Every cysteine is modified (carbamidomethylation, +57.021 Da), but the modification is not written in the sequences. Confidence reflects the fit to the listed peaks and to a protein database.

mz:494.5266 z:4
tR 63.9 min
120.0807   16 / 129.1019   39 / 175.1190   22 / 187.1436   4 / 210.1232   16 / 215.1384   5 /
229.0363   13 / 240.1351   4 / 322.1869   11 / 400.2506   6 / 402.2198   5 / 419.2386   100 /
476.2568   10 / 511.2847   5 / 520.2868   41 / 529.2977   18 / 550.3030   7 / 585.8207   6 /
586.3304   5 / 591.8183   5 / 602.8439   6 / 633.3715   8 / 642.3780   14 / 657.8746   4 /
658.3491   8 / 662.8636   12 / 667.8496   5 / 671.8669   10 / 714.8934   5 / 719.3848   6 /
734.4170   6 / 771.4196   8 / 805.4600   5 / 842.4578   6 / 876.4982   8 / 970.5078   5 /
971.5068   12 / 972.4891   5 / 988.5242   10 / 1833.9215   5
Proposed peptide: KTVAELEAEKAATITPFR
Reliability: very high, 99%
Modifications: none
Elemental formula: C88H147N23O28
Theoretical neutral mass: 1974.0786 Da
Backbone bonds with an ion: 14 of 17
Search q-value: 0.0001
Measured neutral mass: 1974.077 Da
What each peak is: y3 419.24, y4 520.29, y1 175.12, b5 529.30, y3(2+) 210.12, imm. F 120.08, b6 642.38, b9 971.51, b13-18(2+) 662.86, y2 322.19, b13(2+) 671.87, y5 633.37, y12-18(2+) 658.35, y8 876.50, b7 771.42, b10(2+) 550.30, b8 842.46, y6 734.42, b11(2+) 585.82, b4 400.25, y11(2+) 602.84, b5-18 511.28, y7 805.46, y13-18(2+) 714.89, internal TI 215.14, y11(3+) 402.22, internal TI-28 187.14

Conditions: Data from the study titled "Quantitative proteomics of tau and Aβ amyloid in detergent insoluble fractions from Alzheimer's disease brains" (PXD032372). Sample source (organism): Homo sapiens. Sample details: material: frontal cortex; clinical group: Alzheimer's disease. Protein cleavage by Lys-N. Fragmentation: HCD; instrument: Orbitrap Eclipse.